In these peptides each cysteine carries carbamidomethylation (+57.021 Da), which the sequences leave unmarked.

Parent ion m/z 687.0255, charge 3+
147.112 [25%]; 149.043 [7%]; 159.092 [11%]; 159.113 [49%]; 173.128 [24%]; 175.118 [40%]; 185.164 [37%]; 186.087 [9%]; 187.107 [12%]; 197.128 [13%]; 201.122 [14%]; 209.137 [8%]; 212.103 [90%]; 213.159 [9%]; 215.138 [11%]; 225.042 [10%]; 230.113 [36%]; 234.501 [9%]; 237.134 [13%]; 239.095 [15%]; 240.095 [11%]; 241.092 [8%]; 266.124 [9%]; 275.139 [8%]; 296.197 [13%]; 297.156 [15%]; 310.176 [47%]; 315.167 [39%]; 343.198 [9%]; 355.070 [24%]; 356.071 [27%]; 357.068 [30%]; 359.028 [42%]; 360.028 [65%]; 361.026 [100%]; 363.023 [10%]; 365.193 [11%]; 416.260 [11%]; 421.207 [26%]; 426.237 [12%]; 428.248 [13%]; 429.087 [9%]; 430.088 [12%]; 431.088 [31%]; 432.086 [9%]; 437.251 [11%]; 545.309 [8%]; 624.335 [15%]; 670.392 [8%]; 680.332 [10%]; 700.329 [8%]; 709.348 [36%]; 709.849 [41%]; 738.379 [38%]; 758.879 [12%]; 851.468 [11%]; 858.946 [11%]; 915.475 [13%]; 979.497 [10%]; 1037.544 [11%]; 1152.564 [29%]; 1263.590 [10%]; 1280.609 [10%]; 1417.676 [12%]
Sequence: (+43.01)-SVLTVVHQDWLNGKEYK, 99%
Calculated monoisotopic mass: 2058.0534 Da | Intensity explained: 44% | Bond coverage: 12 of 16 | Protein match: Immunoglobulin heavy constant gamma 2 (IGHG2, P01859) | Organism: Homo sapiens | Residues whose order the peaks leave open: S1-V2, T4-V5, G13-E15
Identified fragments:
147.112 [25%] (y1); 149.043 [7%] (none); 159.092 [11%] (Imm-W); 159.113 [49%] (none); 173.128 [24%] (none); 175.118 [40%] (none); 185.164 [37%] (none); 186.087 [9%] (none); 187.107 [12%] (none); 197.128 [13%] (none); 201.122 [14%] (none); 209.137 [8%] (none); 212.103 [90%] (b2-H2O); 213.159 [9%] (none); 215.138 [11%] (none); 225.042 [10%] (none); 230.113 [36%] (b2); 234.501 [9%] (none); 237.134 [13%] (none); 239.095 [15%] (none); 240.095 [11%] (none); 241.092 [8%] (none); 266.124 [9%] (none); 275.139 [8%] (none); 296.197 [13%] (none); 297.156 [15%] (int GKE-H2O); 310.176 [47%] (y2); 315.167 [39%] (int GKE); 343.198 [9%] (b3); 355.070 [24%] (none); 356.071 [27%] (none); 357.068 [30%] (none); 359.028 [42%] (none); 360.028 [65%] (none); 361.026 [100%] (none); 363.023 [10%] (none); 365.193 [11%] (int VHQ); 416.260 [11%] (none); 421.207 [26%] (y3-H2O); 426.237 [12%] (y7 2+); 428.248 [13%] (none); 429.087 [9%] (none); 430.088 [12%] (none); 431.088 [31%] (none); 432.086 [9%] (none); 437.251 [11%] (int TVVH); 545.309 [8%] (none); 624.335 [15%] (y5); 670.392 [8%] (none); 680.332 [10%] (none); 700.329 [8%] (y11-H2O 2+); 709.348 [36%] (y11 2+); 709.849 [41%] (b12-NH3 2+); 738.379 [38%] (y6); 758.879 [12%] (y12 2+); 851.468 [11%] (y7); 858.946 [11%] (y14 2+); 915.475 [13%] (y15 2+); 979.497 [10%] (none); 1037.544 [11%] (y8); 1152.564 [29%] (y9); 1263.590 [10%] (y10-NH3); 1280.609 [10%] (y10); 1417.676 [12%] (y11)

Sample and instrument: In terms of species, the sample is from Homo sapiens. Recorded for this sample: material: lung tissue; clinical group: adjacent non-tumor lung; method: label-free LC-MS/MS, Q Exactive, basic reversed-phase fractionation; fraction: bRPLC fraction 08. MS/MS fragmentation: HCD.